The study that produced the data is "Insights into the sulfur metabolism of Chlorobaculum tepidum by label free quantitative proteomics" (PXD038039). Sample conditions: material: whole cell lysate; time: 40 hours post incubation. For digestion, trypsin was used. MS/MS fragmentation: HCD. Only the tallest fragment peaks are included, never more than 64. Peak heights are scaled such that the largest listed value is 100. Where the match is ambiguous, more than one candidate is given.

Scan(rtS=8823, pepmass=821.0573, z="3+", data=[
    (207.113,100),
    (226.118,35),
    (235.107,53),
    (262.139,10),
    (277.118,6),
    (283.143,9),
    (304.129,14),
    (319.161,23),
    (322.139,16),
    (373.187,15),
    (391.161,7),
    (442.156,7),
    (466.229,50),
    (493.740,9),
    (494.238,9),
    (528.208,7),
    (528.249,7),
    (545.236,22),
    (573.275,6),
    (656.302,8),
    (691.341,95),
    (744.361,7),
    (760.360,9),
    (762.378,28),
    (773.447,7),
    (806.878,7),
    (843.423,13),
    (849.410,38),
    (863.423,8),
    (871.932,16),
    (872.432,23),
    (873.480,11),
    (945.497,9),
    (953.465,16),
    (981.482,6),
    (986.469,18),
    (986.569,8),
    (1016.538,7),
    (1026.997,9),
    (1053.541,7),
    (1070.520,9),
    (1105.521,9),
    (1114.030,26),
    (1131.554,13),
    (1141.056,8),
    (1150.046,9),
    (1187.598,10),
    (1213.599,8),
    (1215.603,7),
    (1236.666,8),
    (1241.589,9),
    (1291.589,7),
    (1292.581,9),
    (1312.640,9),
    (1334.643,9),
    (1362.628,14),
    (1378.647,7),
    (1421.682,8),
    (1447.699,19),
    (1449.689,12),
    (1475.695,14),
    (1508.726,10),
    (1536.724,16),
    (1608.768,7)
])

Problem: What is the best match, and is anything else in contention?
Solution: YASSFYGPFRDALHSAPQFGDK (99%)

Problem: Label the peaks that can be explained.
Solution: 207.113 a2+, 226.118 int. PQ, 235.107 b2+, 262.139 y2+, 304.129 b3-H2O+, 319.161 y3+, 322.139 b3+, 373.187 int. PQF, 391.161 b4-H2O+, 466.229 y4+, 493.740 y9++, 494.238 y9++ isotope, 545.236 int. PQFGD, 691.341 y6+, 744.361 y7-H2O+, 762.378 y7+, 806.878 b14++, 843.423 y15++, 849.410 y8+, 863.423 y16-NH3++, 871.932 y16++, 872.432 y16++ isotope, 953.465 y17++, 986.469 y9+, 1026.997 y18++, 1070.520 y19++, 1105.521 y20-NH3++, 1114.030 y20++, 1447.699 a13+, 1475.695 b13+

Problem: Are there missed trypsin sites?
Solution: After R10; 1 in total.

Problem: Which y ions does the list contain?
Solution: y2, y3, y4, y6, y7, y8, y9, y15, y16, y17, y18, y19 and y20.

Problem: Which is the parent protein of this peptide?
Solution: Delta-aminolevulinic acid dehydratase (hemB, Q8KCJ0), residues 201 to 222.